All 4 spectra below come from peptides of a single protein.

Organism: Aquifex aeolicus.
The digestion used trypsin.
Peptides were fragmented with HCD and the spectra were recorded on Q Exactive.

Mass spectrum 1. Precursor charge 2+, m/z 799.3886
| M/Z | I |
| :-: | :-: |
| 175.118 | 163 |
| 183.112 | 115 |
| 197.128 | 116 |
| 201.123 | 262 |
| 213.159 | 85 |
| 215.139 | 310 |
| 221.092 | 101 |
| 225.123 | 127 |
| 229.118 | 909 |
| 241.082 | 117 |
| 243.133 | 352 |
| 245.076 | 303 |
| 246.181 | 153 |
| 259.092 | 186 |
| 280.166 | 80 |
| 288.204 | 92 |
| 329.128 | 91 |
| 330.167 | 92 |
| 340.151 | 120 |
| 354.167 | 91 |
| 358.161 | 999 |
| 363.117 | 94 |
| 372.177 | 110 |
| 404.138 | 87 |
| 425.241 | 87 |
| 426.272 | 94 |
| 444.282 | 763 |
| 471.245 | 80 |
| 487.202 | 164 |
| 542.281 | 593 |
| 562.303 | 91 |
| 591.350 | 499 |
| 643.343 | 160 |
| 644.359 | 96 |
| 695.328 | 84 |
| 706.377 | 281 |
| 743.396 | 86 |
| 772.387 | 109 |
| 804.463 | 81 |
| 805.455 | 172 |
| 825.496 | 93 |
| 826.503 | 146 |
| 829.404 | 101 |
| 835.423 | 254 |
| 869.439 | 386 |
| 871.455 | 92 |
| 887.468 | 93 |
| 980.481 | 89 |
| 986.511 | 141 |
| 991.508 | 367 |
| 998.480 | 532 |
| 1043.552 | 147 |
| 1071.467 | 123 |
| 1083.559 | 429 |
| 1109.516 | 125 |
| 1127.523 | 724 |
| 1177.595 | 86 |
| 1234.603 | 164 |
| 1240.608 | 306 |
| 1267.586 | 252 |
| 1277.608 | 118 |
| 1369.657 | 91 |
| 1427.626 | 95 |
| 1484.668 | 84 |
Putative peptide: LDELEEYDFPTVK (99%)
Assignments: 201.123 [a2], 215.139 [int(EL-CO)], 225.123 [int(EL-H2O)], 229.118 [b2], 241.082 [int(EE-H2O)], 243.133 [int(EL)], 245.076 [int(DE)], 246.181 [y2], 259.092 [int(EE)], 330.167 [a3], 340.151 [b3-H2O], 354.167 [int(ELE-H2O)], 358.161 [b3], 372.177 [int(ELE)], 426.272 [y4-H2O], 444.282 [y4], 471.245 [b4], 487.202 [int(DELE)], 591.350 [y5], 706.377 [y6], 869.439 [y7], 980.481 [y8-H2O], 998.480 [y8], 1109.516 [y9-H2O], 1127.523 [y9], 1240.608 [y10], 1369.657 [y11], 1484.668 [y12]

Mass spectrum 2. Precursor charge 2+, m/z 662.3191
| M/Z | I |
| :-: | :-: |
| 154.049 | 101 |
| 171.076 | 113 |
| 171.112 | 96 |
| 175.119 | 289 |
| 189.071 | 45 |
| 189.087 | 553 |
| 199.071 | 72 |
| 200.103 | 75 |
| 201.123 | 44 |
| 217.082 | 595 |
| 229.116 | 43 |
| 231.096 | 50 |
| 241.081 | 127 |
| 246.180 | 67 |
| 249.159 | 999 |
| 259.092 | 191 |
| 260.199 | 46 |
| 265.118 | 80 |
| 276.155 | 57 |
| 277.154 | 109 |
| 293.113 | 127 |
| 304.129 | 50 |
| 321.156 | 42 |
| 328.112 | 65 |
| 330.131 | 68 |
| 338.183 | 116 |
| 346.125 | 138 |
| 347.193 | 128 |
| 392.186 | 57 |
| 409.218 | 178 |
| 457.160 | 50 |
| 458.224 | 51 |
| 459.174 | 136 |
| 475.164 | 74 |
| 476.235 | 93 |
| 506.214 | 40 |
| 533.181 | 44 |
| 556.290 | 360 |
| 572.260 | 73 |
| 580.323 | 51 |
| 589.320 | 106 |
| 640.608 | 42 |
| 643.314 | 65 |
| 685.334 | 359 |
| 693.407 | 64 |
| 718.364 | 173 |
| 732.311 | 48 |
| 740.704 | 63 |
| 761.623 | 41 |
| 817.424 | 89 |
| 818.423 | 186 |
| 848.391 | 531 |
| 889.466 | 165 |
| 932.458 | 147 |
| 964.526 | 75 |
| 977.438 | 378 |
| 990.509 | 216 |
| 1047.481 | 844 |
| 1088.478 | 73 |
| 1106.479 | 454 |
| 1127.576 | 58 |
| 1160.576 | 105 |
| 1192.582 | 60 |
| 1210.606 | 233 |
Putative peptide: YIDDVEIEAEK (99%)
Assignments: 249.159 [a2], 276.155 [y2], 277.154 [b2], 330.131 [int(DDV)], 347.193 [y3], 392.186 [b3], 409.218 [y7 2+], 458.224 [y4-H2O], 459.174 [int(DDVE)], 476.235 [y4], 589.320 [y5], 718.364 [y6], 817.424 [y7], 848.391 [b7], 932.458 [y8], 977.438 [b8], 1047.481 [y9], 1160.576 [y10]

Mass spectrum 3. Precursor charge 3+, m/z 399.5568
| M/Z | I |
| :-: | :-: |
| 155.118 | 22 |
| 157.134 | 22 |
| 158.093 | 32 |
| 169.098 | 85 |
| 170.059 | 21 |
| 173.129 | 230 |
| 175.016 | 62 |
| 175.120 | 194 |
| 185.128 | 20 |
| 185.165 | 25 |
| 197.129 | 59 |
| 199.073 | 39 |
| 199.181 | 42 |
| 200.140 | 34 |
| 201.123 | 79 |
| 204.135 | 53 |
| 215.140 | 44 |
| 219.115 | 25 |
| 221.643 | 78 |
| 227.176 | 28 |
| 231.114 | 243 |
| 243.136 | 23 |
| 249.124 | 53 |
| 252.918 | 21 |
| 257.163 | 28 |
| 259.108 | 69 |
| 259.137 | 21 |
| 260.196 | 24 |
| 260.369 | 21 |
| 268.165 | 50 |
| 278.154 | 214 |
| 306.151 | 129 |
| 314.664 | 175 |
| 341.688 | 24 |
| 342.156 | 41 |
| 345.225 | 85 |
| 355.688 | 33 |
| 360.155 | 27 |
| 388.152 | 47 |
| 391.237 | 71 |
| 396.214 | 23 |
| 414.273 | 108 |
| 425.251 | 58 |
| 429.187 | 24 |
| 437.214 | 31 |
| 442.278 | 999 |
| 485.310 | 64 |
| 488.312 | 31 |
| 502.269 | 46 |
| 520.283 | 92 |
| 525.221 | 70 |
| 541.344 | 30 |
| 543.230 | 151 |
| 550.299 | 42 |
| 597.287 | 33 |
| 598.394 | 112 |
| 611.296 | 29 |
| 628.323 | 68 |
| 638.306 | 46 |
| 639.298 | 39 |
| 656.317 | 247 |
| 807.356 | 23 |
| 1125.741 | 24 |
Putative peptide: GFHSNIVPAVR (99%)
Assignments: 158.093 [y1-NH3], 169.098 [int(PA)], 175.120 [y1], 197.129 [int(VP)], 221.643 [y4 2+], 257.163 [y2-NH3], 268.165 [int(VPA)], 342.156 [b3], 345.225 [y3], 425.251 [y4-NH3], 429.187 [b4], 442.278 [y4], 525.221 [b5-H2O], 541.344 [y5], 543.230 [b5], 628.323 [a6], 638.306 [b6-H2O], 639.298 [b6-NH3], 656.317 [b6]

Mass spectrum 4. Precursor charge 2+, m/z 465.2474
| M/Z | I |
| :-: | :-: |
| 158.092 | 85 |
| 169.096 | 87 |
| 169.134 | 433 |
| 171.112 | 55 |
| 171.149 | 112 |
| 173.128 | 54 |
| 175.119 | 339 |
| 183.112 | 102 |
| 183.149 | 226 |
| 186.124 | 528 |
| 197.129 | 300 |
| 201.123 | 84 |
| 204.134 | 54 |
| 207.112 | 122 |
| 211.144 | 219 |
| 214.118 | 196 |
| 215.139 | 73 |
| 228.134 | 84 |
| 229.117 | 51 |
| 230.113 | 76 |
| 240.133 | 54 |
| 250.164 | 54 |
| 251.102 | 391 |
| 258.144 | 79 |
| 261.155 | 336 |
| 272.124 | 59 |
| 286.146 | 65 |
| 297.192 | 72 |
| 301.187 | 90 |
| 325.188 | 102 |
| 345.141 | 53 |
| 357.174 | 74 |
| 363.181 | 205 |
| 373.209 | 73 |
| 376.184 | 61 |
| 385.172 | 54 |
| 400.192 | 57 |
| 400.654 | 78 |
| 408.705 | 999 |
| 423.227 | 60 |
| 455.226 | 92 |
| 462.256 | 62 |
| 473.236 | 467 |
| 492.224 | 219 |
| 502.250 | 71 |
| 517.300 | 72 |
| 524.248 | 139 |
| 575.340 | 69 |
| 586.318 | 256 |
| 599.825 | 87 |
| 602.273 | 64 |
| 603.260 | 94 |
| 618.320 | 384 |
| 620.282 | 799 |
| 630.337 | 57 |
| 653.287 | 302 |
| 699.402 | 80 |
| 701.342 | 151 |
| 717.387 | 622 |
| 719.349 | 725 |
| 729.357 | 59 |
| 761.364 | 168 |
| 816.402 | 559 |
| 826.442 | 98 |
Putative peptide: LPVQEGMR (99%)
Assignments: 158.092 [y1-NH3], 175.119 [y1], 183.149 [a2], 211.144 [b2], 325.188 [int(PVQ)], 357.174 [int(VQE)], 363.181 [y3], 400.192 [y7-NH3 2+], 408.705 [y7 2+], 492.224 [y4], 602.273 [y5-H2O], 603.260 [y5-NH3], 620.282 [y5], 701.342 [y6-H2O], 719.349 [y6], 816.402 [y7]

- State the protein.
  NADH dehydrogenase I chain G (nuoG, O66748).

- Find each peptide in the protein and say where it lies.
  YIDDVEIEAEK (8-18), LPVQEGMR (67-74), GFHSNIVPAVR (179-189), LDELEEYDFPTVK (352-364).

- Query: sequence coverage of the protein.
  43 of 632 residues, which is 7%.